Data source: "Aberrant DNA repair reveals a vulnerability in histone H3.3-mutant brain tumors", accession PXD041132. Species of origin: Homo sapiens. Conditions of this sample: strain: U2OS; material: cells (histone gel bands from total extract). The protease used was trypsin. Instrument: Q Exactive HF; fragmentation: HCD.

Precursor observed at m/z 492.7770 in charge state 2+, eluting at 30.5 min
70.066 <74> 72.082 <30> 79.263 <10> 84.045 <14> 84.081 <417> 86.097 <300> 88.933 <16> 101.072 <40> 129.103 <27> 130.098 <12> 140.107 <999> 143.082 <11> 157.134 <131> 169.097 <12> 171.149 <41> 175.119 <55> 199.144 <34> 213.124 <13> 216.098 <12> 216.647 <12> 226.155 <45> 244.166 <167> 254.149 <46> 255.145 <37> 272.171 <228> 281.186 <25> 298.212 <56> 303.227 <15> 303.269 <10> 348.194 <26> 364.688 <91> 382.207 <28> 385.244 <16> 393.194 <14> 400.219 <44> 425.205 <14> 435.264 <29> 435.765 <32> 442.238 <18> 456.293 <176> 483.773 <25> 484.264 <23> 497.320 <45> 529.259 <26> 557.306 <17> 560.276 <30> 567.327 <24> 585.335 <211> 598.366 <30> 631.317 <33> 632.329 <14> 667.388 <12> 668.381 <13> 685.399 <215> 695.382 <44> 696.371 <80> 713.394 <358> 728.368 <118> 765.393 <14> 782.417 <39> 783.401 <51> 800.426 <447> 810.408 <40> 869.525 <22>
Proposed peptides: {"K(+56.03)SQEK(+56.03)PR": "fairly confident"}
Molecular formula: C42H73N13O14
Explained intensity: 38%
Bond coverage: 5 of 6
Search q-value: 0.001
Protein's organism: Homo sapiens
Neutral mass: 983.539 Da
Assigned peaks:
70.066 <74> [immonium P] 72.082 <30> [unknown] 79.263 <10> [unknown] 84.045 <14> [immonium E-18] 84.081 <417> [unknown] 86.097 <300> [unknown] 88.933 <16> [unknown] 101.072 <40> [immonium Q] 129.103 <27> [unknown] 130.098 <12> [unknown] 140.107 <999> [unknown] 143.082 <11> [unknown] 157.134 <131> [a1] 169.097 <12> [unknown] 171.149 <41> [unknown] 175.119 <55> [y1] 199.144 <34> [unknown] 213.124 <13> [unknown] 216.098 <12> [SQ internal] 216.647 <12> [unknown] 226.155 <45> [unknown] 244.166 <167> [a2] 254.149 <46> [b2-18] 255.145 <37> [y2-17] 272.171 <228> [y2] 281.186 <25> [unknown] 298.212 <56> [unknown] 303.227 <15> [unknown] 303.269 <10> [unknown] 348.194 <26> [b5-18^2+] 364.688 <91> [unknown] 382.207 <28> [b3-18] 385.244 <16> [unknown] 393.194 <14> [unknown] 400.219 <44> [b3] 425.205 <14> [unknown] 435.264 <29> [unknown] 435.765 <32> [unknown] 442.238 <18> [unknown] 456.293 <176> [y3] 483.773 <25> [prec-18^2+] 484.264 <23> [prec-17^2+] 497.320 <45> [unknown] 529.259 <26> [b4] 557.306 <17> [unknown] 560.276 <30> [unknown] 567.327 <24> [y4-18] 585.335 <211> [y4] 598.366 <30> [unknown] 631.317 <33> [unknown] 632.329 <14> [unknown] 667.388 <12> [unknown] 668.381 <13> [unknown] 685.399 <215> [unknown] 695.382 <44> [unknown] 696.371 <80> [y5-17] 713.394 <358> [unknown] 728.368 <118> [unknown] 765.393 <14> [unknown] 782.417 <39> [y6-18] 783.401 <51> [y6-17] 800.426 <447> [y6] 810.408 <40> [unknown] 869.525 <22> [unknown]